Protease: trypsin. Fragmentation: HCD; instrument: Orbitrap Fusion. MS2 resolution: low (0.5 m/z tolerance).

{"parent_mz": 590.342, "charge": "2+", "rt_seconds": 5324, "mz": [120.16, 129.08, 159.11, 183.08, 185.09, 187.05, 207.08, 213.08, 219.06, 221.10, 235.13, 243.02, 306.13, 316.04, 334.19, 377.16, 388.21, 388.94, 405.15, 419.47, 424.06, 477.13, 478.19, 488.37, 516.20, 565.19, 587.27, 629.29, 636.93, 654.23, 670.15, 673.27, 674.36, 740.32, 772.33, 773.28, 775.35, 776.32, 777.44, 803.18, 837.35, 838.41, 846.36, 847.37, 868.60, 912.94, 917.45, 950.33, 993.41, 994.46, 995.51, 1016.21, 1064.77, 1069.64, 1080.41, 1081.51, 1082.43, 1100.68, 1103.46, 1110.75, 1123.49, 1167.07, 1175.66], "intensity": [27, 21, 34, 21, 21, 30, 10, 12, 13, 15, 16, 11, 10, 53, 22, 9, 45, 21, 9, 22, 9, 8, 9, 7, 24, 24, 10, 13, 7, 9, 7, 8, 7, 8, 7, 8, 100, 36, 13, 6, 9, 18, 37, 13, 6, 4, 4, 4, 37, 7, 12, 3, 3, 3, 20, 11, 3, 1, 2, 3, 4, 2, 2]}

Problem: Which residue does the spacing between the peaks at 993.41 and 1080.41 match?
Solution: The difference is 87.00, which corresponds to serine (S), residue mass 87.03.

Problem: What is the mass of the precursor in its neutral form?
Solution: 1178.669 Da, which is the difference m/z − 1.00728 multiplied by 2.

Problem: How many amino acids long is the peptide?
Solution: 11 residues in total.

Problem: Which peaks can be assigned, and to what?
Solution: y7 at 775.35; b3-H2O at 316.04; y7²⁺ at 388.21; y9 at 993.41; y8 at 846.36; y7 isotope at 776.32; a2 at 159.11; b2 at 187.05; y5 at 565.19; b3 at 334.19; y10 at 1080.41; y8 isotope at 847.37; y10 isotope at 1081.51; y2-NH3 at 243.02; a3 at 306.13; a6 at 587.27; b4 at 405.15; a4 at 377.16; y4 at 478.19; y9 isotope at 994.46

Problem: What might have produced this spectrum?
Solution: VSFAPISFAIK
Confidence: 99%

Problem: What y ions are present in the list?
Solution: y4, y5, y7, y8, y9 and y10.

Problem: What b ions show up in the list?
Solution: b2, b3 and b4.

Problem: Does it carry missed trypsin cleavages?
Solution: No, none.